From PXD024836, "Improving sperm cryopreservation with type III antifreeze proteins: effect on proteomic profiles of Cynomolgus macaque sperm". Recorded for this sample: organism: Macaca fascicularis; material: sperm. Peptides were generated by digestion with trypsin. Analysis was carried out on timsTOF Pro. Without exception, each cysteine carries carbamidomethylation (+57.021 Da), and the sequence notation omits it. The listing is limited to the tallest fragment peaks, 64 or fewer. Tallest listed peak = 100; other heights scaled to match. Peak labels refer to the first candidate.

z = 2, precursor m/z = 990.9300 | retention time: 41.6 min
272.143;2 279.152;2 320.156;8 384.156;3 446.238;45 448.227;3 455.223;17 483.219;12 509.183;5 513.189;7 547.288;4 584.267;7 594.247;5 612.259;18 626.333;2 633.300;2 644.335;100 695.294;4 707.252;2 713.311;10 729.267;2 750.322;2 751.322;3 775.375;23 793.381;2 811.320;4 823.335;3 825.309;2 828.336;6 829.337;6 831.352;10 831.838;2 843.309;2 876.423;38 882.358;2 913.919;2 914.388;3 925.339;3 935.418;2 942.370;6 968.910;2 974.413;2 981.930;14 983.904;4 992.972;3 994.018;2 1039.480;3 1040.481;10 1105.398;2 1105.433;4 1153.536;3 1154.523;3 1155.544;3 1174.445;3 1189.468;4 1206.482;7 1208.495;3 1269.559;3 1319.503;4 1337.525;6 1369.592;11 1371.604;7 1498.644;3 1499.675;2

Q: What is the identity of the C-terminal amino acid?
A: K = lysine.

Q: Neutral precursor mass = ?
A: 1979.845 Da. Working: subtract the proton mass 1.00728 from the m/z, then multiply by 2.

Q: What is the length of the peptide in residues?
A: Peptide length = 17 residues.

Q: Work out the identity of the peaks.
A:
644.34	y6
446.24	y4
876.42	y8
775.38	y7
612.26	b5
455.22	a4
981.93	parent-H2O^2
483.22	b4
1369.59	y12
831.35	y14^2
713.31	b6
320.16	b3
513.19	int(GYYE)
1206.48	b10
584.27	a5
942.37	b8
828.34	b7
1337.53	b11
509.18	int(YETD)
594.25	b5-H2O
1189.47	b10-NH3
1319.50	b11-H2O
695.29	b6-H2O
1105.43	b9
547.29	y5
1153.54	y10
1498.64	y13
925.34	b8-NH3
1039.48	y9
626.33	y6-H2O

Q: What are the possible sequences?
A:
1. VGYYETDNYTMPTPAMK | 0.99

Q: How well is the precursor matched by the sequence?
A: The calculated m/z is 990.9395, so the error is -9.6 ppm.

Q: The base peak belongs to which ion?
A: Peak at m/z 644.335, assigned y6: the last 6 residues (PTPAMK), charge 1+.

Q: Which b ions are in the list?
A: b3, b4, b5, b6, b7, b8, b9, b10 and b11.